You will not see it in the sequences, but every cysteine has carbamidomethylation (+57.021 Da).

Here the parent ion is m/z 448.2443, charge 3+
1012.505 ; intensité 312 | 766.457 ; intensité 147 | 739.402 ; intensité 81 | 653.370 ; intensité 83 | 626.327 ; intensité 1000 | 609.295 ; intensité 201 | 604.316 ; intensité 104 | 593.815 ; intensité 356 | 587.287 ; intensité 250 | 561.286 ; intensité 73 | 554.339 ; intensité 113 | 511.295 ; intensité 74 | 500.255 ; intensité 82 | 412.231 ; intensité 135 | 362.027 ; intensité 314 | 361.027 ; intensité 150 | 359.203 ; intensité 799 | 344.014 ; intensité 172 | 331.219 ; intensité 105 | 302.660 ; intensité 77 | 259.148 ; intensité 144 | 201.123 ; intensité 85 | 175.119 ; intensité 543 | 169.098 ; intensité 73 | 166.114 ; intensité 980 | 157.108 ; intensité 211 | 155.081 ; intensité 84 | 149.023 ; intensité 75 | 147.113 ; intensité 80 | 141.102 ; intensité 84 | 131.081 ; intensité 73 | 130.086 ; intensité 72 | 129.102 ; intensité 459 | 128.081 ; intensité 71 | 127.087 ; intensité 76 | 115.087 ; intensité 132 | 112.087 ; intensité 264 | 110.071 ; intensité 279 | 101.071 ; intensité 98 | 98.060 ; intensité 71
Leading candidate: RPASVDISADRR (very strong, 99%)
Calculated monoisotopic mass: 1341.7113 Da
Error: -0.2 ppm
Matched intensity: 69%
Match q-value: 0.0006
Protein's organism: Pseudoramibacter alactolyticus
Observed mass: 1341.711 Da
Residues the ladder does not order: P2-S4, A9-D10
Ions assigned:
175.12: y1
331.22: y2
166.11: y2^2
259.15: y4^2
604.32: y5
302.66: y5^2
359.20: y6^2
593.82: y11^2
412.23: b4
511.30: b5
626.33: b6
739.40: b7
1012.51: b10
157.11: y1-H2O
500.26: y4-NH3
587.29: y5-NH3
609.30: b6-NH3
141.10: int(PA-CO)
169.10: int(PA)
201.12: int(IS)
112.09: imm. R-NH3

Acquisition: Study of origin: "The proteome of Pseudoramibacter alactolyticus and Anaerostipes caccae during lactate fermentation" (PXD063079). Species in the dataset: Anaerostipes caccae and Pseudoramibacter alactolyticus. Conditions of this sample: material: cells; time: mid-exponential phase. Protease for the digest: trypsin. Instrument: Q Exactive, HCD.